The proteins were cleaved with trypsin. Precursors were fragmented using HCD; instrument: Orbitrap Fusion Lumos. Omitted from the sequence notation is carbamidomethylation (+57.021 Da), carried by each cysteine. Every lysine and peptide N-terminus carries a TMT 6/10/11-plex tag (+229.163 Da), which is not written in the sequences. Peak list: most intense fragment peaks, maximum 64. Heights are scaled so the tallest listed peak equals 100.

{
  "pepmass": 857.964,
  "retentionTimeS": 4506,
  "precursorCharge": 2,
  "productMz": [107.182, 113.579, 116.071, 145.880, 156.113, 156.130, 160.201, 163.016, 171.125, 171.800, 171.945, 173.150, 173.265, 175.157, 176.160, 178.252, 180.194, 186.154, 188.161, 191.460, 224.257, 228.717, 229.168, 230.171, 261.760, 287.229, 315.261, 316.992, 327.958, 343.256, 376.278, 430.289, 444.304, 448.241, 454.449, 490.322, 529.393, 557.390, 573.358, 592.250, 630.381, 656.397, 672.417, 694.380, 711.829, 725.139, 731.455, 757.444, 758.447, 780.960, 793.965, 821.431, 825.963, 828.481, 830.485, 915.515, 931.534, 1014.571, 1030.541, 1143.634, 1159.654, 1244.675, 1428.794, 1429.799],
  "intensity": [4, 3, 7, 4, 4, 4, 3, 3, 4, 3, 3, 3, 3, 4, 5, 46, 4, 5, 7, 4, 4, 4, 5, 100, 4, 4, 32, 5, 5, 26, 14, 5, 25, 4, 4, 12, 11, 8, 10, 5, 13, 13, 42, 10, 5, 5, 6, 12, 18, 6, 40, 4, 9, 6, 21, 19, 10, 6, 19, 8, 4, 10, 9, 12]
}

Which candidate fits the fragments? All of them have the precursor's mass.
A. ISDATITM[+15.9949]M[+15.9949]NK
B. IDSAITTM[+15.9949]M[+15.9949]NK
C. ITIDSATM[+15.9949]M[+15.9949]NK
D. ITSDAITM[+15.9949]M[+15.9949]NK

Choice C, ITIDSATM[+15.9949]M[+15.9949]NK.

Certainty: confident
Ions assigned: 230.171 is cleaved tag; 672.417 is b4; 315.261 is a1; 343.256 is b1; 444.304 is b2; 830.485 is b6; 376.278 is y1; 490.322 is y2; 529.393 is a3; 931.534 is b7; 573.358 is y3-CH4SO; 825.963 is precursor-CH4SO^2+; 557.390 is b3; 1014.571 is b8-CH4SO